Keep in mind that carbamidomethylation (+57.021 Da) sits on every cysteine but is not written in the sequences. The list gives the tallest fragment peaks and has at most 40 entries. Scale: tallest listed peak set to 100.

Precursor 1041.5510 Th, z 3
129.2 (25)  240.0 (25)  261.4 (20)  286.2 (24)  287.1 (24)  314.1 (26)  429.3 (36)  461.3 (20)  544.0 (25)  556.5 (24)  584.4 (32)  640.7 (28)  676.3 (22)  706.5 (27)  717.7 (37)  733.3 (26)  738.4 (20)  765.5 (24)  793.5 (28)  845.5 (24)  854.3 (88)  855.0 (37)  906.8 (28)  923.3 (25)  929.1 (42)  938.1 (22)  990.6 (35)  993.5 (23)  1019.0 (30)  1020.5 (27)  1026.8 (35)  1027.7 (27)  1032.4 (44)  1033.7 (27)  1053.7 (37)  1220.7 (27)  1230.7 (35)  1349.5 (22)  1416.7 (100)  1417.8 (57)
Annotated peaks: no assignments
Match: no confident match

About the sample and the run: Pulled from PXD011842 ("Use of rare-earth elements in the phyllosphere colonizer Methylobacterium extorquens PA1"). The origin of the sample is Methylorubrum extorquens PA1. The peptides result from digestion with trypsin. Mass spectrometer: Orbitrap Fusion. Fragmentation method: HCD. Fragments were measured at unit resolution, so match them within 0.5 m/z.